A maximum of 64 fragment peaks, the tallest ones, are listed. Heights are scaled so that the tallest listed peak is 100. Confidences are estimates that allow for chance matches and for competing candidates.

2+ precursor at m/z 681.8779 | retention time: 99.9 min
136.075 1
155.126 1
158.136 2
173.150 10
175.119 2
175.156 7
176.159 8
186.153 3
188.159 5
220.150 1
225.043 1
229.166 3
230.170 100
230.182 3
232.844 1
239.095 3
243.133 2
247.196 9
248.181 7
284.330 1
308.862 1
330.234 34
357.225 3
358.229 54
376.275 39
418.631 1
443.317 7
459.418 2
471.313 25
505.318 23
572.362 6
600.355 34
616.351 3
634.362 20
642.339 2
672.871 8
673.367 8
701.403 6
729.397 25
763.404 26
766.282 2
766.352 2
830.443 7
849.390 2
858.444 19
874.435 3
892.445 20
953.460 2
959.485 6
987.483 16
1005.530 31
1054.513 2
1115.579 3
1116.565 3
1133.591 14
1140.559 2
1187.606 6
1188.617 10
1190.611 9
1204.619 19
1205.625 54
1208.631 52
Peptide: (tmt)-QLEEEEK(tmt) (confidence 99%)
Theoretical neutral mass: 1361.7444 Da
Error: -2.3 ppm
Matched intensity: 67%
Cleavages seen: 6 of 6
Order not shown by the fragments: none
Peak labels: y1+ 376.275, y2+ 505.318, y3+ 634.362, y4+ 763.404, y5+ 892.445, y6+ 1005.530, b1+ 358.229, b2+ 471.313, b3+ 600.355, b4+ 729.397, b5+ 858.444, b6+ 987.483, y3-H2O+ 616.351, y5-H2O+ 874.435, a1+ 330.234, a2+ 443.317, a3+ 572.362, a4+ 701.403, a5+ 830.443, a6+ 959.485, precursor-H2O++ 672.871, precursor-NH3++ 673.367, int. LE 243.133, intact tag 230.170

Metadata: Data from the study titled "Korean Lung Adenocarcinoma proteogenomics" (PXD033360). The biological source of the sample is Homo sapiens. The sample: material: lung tissue; clinical group: never-smoker lung adenocarcinoma without EGFR or ALK alteration; extract: tryptic peptides, high-pH reversed-phase fraction, global proteome; fraction: 8. Enzyme used for proteolysis: trypsin. Data were collected with HCD fragmentation on Q Exactive.